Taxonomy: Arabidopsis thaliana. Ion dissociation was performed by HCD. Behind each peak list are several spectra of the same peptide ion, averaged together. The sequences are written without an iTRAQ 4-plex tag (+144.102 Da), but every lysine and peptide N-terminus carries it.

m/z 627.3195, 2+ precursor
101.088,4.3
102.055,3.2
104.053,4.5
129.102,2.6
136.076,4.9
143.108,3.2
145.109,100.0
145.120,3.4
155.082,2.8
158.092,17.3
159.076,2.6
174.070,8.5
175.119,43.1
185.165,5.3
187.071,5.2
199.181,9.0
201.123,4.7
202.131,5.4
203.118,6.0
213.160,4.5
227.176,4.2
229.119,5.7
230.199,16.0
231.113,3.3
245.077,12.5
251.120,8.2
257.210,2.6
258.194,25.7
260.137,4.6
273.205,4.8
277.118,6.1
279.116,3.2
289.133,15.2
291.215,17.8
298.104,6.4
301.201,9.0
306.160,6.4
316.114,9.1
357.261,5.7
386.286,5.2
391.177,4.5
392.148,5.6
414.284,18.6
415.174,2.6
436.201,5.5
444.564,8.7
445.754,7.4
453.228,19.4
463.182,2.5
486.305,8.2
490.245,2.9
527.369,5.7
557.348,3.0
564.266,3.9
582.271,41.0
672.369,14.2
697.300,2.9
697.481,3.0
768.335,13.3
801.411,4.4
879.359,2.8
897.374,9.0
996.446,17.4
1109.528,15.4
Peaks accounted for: 175.119: y1, 306.160: y2, 453.228: y3, 582.271: y4, 697.300: y5, 768.335: y6, 897.374: y7, 996.446: y8, 258.194: b1, 357.261: b2, 486.305: b3, 557.348: b4, 672.369: b5, 801.411: b6, 158.092: y1-NH3, 289.133: y2-NH3, 436.201: y3-NH3, 564.266: y4-H2O, 879.359: y7-H2O, 230.199: a1, 159.076: int. AD-CO, 187.071: int. AD, 201.123: int. VE-CO, 229.119: int. VE, 245.077: int. DE, 251.120: int. FM-CO, 277.118: int. EF, 279.116: int. FM, 298.104: int. EAD-H2O, 316.114: int. EAD, 392.148: int. DEF, 463.182: int. ADEF, 102.055: E immonium, 104.053: M immonium, 145.109: intact tag
Candidate peptides:
#1 IVEADEFMR - 0.99
PTMs: only the fixed ones; Chemical formula: C52[13C]3H88N13[15N]O17S; Bond coverage: 8 of 8; Protein match: Glycerate dehydrogenase HPR, peroxisomal (HPR, Q9C9W5); Protein positions: 138-146; Protein's organism: Arabidopsis thaliana; Residues the ladder does not order: none